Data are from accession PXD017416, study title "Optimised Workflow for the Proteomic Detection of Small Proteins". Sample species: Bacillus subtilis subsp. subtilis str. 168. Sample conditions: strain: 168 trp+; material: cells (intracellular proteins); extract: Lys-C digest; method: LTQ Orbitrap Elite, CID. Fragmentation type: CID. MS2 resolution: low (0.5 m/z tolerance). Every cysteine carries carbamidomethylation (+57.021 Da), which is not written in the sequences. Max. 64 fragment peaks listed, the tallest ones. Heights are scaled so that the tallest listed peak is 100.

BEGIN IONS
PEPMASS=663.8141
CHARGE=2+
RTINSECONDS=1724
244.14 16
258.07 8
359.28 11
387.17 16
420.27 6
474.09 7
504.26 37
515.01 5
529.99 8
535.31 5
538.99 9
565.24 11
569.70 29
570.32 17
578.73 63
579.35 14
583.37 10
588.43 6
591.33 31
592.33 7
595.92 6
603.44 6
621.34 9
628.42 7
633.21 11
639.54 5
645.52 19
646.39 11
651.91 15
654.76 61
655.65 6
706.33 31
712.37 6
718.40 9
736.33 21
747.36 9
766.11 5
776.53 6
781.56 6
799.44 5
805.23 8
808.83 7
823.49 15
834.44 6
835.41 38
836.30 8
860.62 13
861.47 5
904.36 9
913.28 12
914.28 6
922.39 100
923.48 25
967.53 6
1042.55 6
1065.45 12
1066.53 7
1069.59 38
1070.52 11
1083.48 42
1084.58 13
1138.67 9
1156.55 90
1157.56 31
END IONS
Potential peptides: {"AVSFSEDSPYPK": "near certain"}
PTMs: none | Molecular formula: C60H87N13O21 | Theoretical neutral mass: 1325.6139 Da | Backbone bonds with an ion: 9 of 11 | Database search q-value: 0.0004 | Species: Bacillus subtilis | Neutral mass: 1325.614 Da | Order taken from the database: P9-Y10, P11-K12
Labelled peaks: 244.14: y2, 258.07: b3, 387.17: b4-H2O, 504.26: y4, 535.31: y9++, 578.73: y10++, 591.33: y5, 592.33: y5 isotope, 621.34: b6, 628.42: y11++, 654.76: prec-H2O++, 706.33: y6, 718.40: b7-H2O, 736.33: b7, 805.23: b8-H2O, 823.49: b8, 835.41: y7, 836.30: y7 isotope, 904.36: y8-H2O, 922.39: y8, 923.48: y8 isotope, 1065.45: b10-H2O, 1066.53: b10-H2O isotope, 1069.59: y9, 1070.52: y9 isotope, 1083.48: b10, 1084.58: b10 isotope, 1156.55: y10, 1157.56: y10 isotope